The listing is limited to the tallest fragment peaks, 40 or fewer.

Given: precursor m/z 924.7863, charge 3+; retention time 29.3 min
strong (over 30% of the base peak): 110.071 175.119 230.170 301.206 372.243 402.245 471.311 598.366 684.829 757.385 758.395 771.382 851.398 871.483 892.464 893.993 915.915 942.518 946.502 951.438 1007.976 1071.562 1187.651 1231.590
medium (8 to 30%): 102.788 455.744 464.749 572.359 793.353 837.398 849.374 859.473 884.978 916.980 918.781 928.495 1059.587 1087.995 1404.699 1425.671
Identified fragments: imm H 110.071, y1+ 175.119, whole tag 230.170, b1+ 301.206, b2+ 372.243, y4+ 402.245, b3+ 471.311, b4+ 572.359, y6+ 598.366, y12++ 684.829, y7+ 758.395, b13++ 771.382, y14++ 793.353, b14++ 851.398, b7+ 859.473, y8+ 871.483, b15++ 915.915, precursor-H2O+++ 918.781, b8-H2O+ 928.495, y9+ 942.518, b8+ 946.502, b16++ 951.438, b17++ 1007.976, b9+ 1059.587, y10+ 1071.562, b18++ 1087.995, b10+ 1187.651, y11+ 1231.590, b12+ 1404.699, y13+ 1425.671
First choice: (+229.16)-AAVTGETSLQC(+57.02)GHC(+57.02)EAIC(+57.02)PVGAVR [very high, 99%]
Elemental formula: C111[13C]4H191N34[15N]O38S3
Error: +0.5 ppm

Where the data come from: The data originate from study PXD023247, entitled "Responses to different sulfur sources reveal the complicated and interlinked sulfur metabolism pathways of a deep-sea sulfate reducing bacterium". The sample comes from Oceanidesulfovibrio marinus. The sample: run type: fraction series; strain: CS1; material: cells. Proteolytic enzyme: trypsin. Instrument: Q Exactive Plus (fragmentation by HCD).